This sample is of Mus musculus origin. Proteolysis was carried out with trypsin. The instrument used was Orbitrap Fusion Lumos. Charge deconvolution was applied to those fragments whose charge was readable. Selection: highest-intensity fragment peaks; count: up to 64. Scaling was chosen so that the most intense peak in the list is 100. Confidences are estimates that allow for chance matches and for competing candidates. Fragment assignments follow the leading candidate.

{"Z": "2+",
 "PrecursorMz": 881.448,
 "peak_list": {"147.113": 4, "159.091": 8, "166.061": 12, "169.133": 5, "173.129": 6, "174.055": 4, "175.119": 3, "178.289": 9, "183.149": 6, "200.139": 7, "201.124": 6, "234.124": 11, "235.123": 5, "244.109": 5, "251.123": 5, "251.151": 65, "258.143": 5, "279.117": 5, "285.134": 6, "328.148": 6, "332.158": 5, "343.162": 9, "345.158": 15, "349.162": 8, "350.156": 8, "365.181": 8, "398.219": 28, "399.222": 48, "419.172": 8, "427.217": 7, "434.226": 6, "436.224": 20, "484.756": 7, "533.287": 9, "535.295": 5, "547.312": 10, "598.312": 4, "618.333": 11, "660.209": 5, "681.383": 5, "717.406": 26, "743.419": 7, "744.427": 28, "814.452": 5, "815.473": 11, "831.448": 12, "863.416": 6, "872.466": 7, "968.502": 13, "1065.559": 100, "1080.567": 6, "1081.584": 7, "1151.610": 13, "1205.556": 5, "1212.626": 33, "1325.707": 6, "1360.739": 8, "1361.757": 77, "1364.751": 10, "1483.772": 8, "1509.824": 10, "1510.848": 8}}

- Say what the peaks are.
  175.12: y1
251.12: a2
279.12: b2
349.16: internal PHN
350.16: b3
419.17: b4-H2O
484.76: y8^2
533.29: y9^2
598.31: y10-NH3^2
717.41: y6
831.45: y7
968.50: y8
1065.56: y9
1212.63: y10
1325.71: y11
1483.77: y13

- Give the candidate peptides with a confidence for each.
  MFASLFPHNPQFIGR (99%)

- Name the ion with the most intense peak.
  For m/z 1065.559, the assignment is y9: the last 9 residues (PHNPQFIGR), charge 1+.